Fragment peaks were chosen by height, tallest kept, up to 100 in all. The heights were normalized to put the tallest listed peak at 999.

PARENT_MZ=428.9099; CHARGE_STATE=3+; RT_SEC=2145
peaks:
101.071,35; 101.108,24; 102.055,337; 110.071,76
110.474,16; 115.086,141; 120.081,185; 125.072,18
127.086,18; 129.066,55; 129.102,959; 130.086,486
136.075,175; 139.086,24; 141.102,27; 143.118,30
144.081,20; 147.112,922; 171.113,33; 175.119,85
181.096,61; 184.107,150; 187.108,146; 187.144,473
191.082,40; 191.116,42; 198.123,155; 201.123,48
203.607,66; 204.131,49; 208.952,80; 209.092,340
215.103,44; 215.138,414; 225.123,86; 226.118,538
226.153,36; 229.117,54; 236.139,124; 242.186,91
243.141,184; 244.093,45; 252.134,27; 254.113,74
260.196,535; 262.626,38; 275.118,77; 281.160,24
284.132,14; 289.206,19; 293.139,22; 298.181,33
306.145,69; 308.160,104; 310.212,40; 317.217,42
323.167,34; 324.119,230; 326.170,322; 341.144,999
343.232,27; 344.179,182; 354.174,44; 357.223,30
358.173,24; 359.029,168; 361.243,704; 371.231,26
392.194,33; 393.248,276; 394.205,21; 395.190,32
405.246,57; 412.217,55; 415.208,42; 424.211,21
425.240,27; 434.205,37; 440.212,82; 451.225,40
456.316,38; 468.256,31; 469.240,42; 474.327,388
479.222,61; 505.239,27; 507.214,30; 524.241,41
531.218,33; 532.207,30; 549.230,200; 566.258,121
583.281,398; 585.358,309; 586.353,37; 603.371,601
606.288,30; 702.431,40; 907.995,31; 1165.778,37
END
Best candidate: NKPQDVEITLK (confidence 0.99)
Modifications: none
Elemental formula: C56H97N15O19
Precursor error: -0.5 ppm
Matched intensity: 59%
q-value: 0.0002
Measured neutral mass: 1283.708 Da
Order taken from the database: N1-Q4
Peak labels: 101.071 [Imm-Q] | 101.108 [Imm-K] | 102.055 [Imm-E] | 129.102 [y1-H2O] | 130.086 [y1-NH3] | 147.112 [y1] | 226.118 [b2-NH3] | 242.186 [y2-H2O] | 260.196 [y2] | 323.167 [b3-NH3] | 326.170 [internal-EIT-H2O] | 341.144 [internal-PQD] | 343.232 [y3-H2O] | 344.179 [internal-EIT] | 361.243 [y3] | 440.212 [internal-PQDV] | 451.225 [b4-NH3] | 456.316 [y4-H2O] | 468.256 [b4] | 469.240 [internal-KPQD] | 474.327 [y4] | 566.258 [b5-NH3] | 583.281 [b5] | 585.358 [y5-H2O] | 603.371 [y5] | 702.431 [y6]

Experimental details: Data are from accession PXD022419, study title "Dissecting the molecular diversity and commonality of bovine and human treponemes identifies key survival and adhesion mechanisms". Sample details: material: cell pellet. Proteins were subjected to digestion with trypsin. The mass spectrometer was Q Exactive.